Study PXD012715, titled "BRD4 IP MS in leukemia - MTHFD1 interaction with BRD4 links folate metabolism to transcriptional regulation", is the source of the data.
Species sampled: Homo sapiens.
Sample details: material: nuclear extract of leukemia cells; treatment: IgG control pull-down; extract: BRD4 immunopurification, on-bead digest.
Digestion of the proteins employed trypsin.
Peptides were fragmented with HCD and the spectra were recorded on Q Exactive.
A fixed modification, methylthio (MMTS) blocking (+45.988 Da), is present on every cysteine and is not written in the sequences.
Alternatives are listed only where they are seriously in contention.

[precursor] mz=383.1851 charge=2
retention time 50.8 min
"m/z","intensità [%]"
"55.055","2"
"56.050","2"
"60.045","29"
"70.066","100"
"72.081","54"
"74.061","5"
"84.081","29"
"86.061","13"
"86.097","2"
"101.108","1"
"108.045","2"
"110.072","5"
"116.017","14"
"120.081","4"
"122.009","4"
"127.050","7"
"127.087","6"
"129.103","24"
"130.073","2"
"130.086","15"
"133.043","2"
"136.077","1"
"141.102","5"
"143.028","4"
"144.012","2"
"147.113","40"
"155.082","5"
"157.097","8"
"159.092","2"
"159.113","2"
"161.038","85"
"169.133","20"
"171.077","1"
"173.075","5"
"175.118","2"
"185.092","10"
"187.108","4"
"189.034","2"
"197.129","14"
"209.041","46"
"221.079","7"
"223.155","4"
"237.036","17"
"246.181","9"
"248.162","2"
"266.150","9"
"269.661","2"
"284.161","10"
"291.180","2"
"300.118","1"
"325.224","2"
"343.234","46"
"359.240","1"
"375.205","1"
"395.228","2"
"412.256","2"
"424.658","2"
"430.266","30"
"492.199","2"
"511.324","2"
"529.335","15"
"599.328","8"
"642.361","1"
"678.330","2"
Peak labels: 147.11 is y1 +K, 246.18 is y2 +V, 343.23 is y3 +P, 430.27 is y4 +S, 529.34 is y5 +V, 678.33 is y6 +C, 237.04 is b2 +SC, 129.10 is y1-H2O, 130.09 is y1-NH3, 325.22 is y3-H2O, 412.26 is y4-H2O, 511.32 is y5-H2O, 60.05 is a1, 209.04 is a2, 157.10 is internal-SP-CO, 159.11 is internal-VS-CO, 169.13 is internal-PV-CO, 185.09 is internal-SP, 187.11 is internal-VS, 197.13 is internal-PV, 266.15 is internal-VSP-H2O, 284.16 is internal-VSP, 70.07 is Imm-P, 72.08 is Imm-V, 84.08 is Imm-K-NH3, 101.11 is Imm-K
Rank 1: SCVSPVK
Confidence: firm, 99%
Calculated mass: 764.3561 Da; Mass error: -0.6 ppm; Explained intensity: 71%; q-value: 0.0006; Organism: Homo sapiens; Order taken from the database: none